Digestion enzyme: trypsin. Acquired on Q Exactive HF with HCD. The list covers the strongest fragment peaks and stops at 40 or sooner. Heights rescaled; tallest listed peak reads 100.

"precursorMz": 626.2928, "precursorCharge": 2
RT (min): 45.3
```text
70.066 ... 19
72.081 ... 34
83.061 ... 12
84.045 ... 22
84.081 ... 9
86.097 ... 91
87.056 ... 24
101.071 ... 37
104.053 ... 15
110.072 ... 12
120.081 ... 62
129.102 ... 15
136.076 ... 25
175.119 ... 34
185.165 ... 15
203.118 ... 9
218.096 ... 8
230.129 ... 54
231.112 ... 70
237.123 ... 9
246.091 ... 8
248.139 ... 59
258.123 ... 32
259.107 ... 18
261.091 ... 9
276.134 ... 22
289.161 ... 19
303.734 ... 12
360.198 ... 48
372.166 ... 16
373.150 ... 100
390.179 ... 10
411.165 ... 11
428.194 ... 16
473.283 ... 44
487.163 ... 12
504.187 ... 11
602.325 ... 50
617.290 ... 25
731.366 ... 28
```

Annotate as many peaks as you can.
175.12 -> y1 | 289.16 -> y2 | 360.20 -> y3 | 473.28 -> y4 | 602.33 -> y5 | 731.37 -> y6 | 276.13 -> b2 | 390.18 -> b3 | 258.12 -> b2-H2O | 259.11 -> b2-NH3 | 372.17 -> b3-H2O | 373.15 -> b3-NH3 | 504.19 -> b4-NH3 | 101.07 -> a1 | 248.14 -> a2 | 617.29 -> precursor-H2O(2+) | 218.10 -> int NM-CO | 246.09 -> int NM | 261.09 -> int ME | 84.05 -> immonium E-H2O | 86.10 -> immonium L/I | 87.06 -> immonium N | 104.05 -> immonium M | 120.08 -> immonium F

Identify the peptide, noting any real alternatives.
QFNMEELANR, 0.99

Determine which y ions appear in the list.
y1, y2, y3, y4, y5 and y6.

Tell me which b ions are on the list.
b2 and b3.